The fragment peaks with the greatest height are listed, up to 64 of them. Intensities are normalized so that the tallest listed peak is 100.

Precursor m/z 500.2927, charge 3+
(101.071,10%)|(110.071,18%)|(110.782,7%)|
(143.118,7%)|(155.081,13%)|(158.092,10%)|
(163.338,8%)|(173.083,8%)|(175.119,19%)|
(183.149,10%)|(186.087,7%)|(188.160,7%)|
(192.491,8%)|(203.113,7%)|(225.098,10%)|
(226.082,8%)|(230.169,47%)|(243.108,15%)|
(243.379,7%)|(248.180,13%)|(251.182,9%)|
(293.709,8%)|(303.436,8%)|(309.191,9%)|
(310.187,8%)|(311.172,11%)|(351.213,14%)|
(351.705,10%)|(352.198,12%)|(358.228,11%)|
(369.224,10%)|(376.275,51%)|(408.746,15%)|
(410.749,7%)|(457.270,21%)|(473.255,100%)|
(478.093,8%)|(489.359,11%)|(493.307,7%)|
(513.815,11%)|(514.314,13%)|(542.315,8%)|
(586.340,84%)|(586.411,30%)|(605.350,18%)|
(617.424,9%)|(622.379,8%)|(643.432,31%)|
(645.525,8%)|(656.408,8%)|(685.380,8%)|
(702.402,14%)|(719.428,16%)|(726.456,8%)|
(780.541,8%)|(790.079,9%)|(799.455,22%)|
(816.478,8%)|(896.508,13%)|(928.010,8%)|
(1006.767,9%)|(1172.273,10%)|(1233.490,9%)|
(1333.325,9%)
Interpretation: [TMT6plex]-QDLPPPPRPPR - 0.90
Mass error: -3.7 ppm; Cleavages seen: 8 of 10; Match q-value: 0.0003; Source protein: ADAMTS like 4 (ADAMTSL4, G1SEC6); Residues whose order the peaks leave open: P7-R8
Peak assignments: 101.071 -> immonium Q | 158.092 -> y_1-NH3 | 175.119 -> y_1 | 230.169 -> whole tag | 351.213 -> y_3-H2O | 351.705 -> y_6-NH3^2 | 352.198 -> y_3-NH3 | 358.228 -> b_1 | 369.224 -> y_3 | 408.746 -> y_7^2 | 457.270 -> y_8^2 | 473.255 -> b_2 | 513.815 -> y_9^2 | 514.314 -> y_9^2 isotope | 586.340 -> b_3 | 605.350 -> y_5-NH3 | 622.379 -> y_5 | 702.402 -> y_6-NH3 | 719.428 -> y_6 | 799.455 -> y_7-NH3 | 816.478 -> y_7 | 896.508 -> y_8-NH3

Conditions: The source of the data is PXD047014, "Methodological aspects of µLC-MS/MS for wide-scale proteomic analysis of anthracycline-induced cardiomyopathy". Source species: Oryctolagus cuniculus. Sample conditions: strain: New Zealand White; material: left ventricular myocardium; tmt channels: daunorubicin-treated and saline control, 3 animals each. Digestion protease: trypsin. Fragmentation was carried out by HCD, with Q Exactive as the instrument.